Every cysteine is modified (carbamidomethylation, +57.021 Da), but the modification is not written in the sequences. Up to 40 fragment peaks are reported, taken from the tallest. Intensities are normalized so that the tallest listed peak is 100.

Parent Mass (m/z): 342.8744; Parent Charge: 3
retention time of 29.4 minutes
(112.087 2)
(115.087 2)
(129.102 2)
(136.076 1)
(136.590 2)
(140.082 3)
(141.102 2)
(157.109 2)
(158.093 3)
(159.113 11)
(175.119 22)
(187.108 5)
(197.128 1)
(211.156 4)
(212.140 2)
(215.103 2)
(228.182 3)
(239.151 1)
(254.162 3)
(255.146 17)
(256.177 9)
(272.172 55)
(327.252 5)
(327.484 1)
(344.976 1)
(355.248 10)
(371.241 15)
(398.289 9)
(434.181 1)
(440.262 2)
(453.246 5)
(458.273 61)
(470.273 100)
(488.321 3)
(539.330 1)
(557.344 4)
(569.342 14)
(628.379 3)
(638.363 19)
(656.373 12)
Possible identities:
- RVVDVSVPR | near certain, 99%
Molecular formula: C44H79N15O13 | Monoisotopic mass: 1025.5982 Da | Cleavages seen: 7 of 8 | Order not fixed by the main ion series: R1-V2
Ion assignments:
(112.087 2) "Imm-R-NH3"
(115.087 2) "n/a"
(129.102 2) "n/a"
(136.076 1) "n/a"
(136.590 2) "y2^2"
(140.082 3) "n/a"
(141.102 2) "n/a"
(157.109 2) "y1-H2O"
(158.093 3) "y1-NH3"
(159.113 11) "VS-CO internal"
(175.119 22) "y1"
(187.108 5) "VS internal"
(197.128 1) "VP internal"
(211.156 4) "n/a"
(212.140 2) "n/a"
(215.103 2) "VD internal"
(228.182 3) "a2"
(239.151 1) "b2-NH3"
(254.162 3) "y2-H2O"
(255.146 17) "y2-NH3"
(256.177 9) "b2"
(272.172 55) "y2"
(327.252 5) "a3"
(327.484 1) "n/a"
(344.976 1) "n/a"
(355.248 10) "b3"
(371.241 15) "y3"
(398.289 9) "n/a"
(434.181 1) "n/a"
(440.262 2) "y4-H2O"
(453.246 5) "b4-NH3"
(458.273 61) "y4"
(470.273 100) "b4"
(488.321 3) "n/a"
(539.330 1) "y5-H2O"
(557.344 4) "y5"
(569.342 14) "b5"
(628.379 3) "a6"
(638.363 19) "b6-H2O"
(656.373 12) "b6"

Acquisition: Material from Homo sapiens was analysed. Proteolysis was carried out with trypsin. Fragment ions were generated by HCD.